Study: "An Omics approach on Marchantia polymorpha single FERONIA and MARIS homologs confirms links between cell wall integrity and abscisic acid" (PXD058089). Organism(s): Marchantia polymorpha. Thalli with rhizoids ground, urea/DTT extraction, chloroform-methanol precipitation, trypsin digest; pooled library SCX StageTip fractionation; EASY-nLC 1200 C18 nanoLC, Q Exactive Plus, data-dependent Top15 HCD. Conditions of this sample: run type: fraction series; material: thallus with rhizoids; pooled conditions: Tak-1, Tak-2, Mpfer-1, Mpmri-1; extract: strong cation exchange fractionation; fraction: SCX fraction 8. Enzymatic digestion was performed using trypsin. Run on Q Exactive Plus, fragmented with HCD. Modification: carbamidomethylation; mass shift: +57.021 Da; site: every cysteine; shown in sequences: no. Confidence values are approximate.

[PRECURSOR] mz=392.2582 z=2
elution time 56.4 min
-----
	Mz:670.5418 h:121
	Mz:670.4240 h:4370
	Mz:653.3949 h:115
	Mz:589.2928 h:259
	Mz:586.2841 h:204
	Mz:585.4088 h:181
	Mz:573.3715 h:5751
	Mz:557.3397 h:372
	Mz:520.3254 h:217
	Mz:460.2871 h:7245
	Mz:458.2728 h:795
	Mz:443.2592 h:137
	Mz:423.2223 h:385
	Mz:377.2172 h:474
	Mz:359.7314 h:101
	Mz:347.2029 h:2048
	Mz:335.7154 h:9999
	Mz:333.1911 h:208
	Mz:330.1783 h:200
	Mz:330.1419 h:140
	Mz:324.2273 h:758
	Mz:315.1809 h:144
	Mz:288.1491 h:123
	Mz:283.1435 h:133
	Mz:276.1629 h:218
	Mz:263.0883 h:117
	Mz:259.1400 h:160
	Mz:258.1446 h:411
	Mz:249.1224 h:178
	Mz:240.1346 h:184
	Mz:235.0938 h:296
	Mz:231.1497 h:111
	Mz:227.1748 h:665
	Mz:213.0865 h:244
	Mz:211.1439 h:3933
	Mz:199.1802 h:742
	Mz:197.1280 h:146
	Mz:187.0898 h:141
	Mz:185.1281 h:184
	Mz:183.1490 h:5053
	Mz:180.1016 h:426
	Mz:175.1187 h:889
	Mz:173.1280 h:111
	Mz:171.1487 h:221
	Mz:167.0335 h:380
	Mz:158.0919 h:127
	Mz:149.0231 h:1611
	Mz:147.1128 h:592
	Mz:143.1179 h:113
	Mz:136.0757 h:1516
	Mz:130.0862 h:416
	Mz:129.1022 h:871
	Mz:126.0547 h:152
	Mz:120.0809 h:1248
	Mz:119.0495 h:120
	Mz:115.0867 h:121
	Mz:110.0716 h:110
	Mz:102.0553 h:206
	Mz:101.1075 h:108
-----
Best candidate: IPLLATR
Confidence: high
PTMs: none
Molecular formula: C36H66N10O9
Theoretical neutral mass: 782.5014 Da
Matched intensity: 75%
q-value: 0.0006
Measured neutral mass: 782.502 Da
Order not shown by the fragments: none
Peaks accounted for:
-----
	Mz:670.5418 h:121 assignment:unassigned
	Mz:670.4240 h:4370 assignment:y6
	Mz:653.3949 h:115 assignment:y6-NH3
	Mz:589.2928 h:259 assignment:unassigned
	Mz:586.2841 h:204 assignment:unassigned
	Mz:585.4088 h:181 assignment:unassigned
	Mz:573.3715 h:5751 assignment:y5
	Mz:557.3397 h:372 assignment:unassigned
	Mz:520.3254 h:217 assignment:unassigned
	Mz:460.2871 h:7245 assignment:y4
	Mz:458.2728 h:795 assignment:unassigned
	Mz:443.2592 h:137 assignment:y4-NH3
	Mz:423.2223 h:385 assignment:unassigned
	Mz:377.2172 h:474 assignment:unassigned
	Mz:359.7314 h:101 assignment:unassigned
	Mz:347.2029 h:2048 assignment:y3
	Mz:335.7154 h:9999 assignment:y6^2
	Mz:333.1911 h:208 assignment:unassigned
	Mz:330.1783 h:200 assignment:y3-NH3
	Mz:330.1419 h:140 assignment:unassigned
	Mz:324.2273 h:758 assignment:b3
	Mz:315.1809 h:144 assignment:unassigned
	Mz:288.1491 h:123 assignment:unassigned
	Mz:283.1435 h:133 assignment:unassigned
	Mz:276.1629 h:218 assignment:y2
	Mz:263.0883 h:117 assignment:unassigned
	Mz:259.1400 h:160 assignment:y2-NH3
	Mz:258.1446 h:411 assignment:unassigned
	Mz:249.1224 h:178 assignment:unassigned
	Mz:240.1346 h:184 assignment:unassigned
	Mz:235.0938 h:296 assignment:unassigned
	Mz:231.1497 h:111 assignment:unassigned
	Mz:227.1748 h:665 assignment:LL internal
	Mz:213.0865 h:244 assignment:unassigned
	Mz:211.1439 h:3933 assignment:b2
	Mz:199.1802 h:742 assignment:LL-CO internal
	Mz:197.1280 h:146 assignment:unassigned
	Mz:187.0898 h:141 assignment:unassigned
	Mz:185.1281 h:184 assignment:LA internal
	Mz:183.1490 h:5053 assignment:a2
	Mz:180.1016 h:426 assignment:unassigned
	Mz:175.1187 h:889 assignment:y1
	Mz:173.1280 h:111 assignment:unassigned
	Mz:171.1487 h:221 assignment:unassigned
	Mz:167.0335 h:380 assignment:unassigned
	Mz:158.0919 h:127 assignment:y1-NH3
	Mz:149.0231 h:1611 assignment:unassigned
	Mz:147.1128 h:592 assignment:unassigned
	Mz:143.1179 h:113 assignment:unassigned
	Mz:136.0757 h:1516 assignment:unassigned
	Mz:130.0862 h:416 assignment:unassigned
	Mz:129.1022 h:871 assignment:unassigned
	Mz:126.0547 h:152 assignment:unassigned
	Mz:120.0809 h:1248 assignment:unassigned
	Mz:119.0495 h:120 assignment:unassigned
	Mz:115.0867 h:121 assignment:unassigned
	Mz:110.0716 h:110 assignment:unassigned
	Mz:102.0553 h:206 assignment:unassigned
	Mz:101.1075 h:108 assignment:unassigned
-----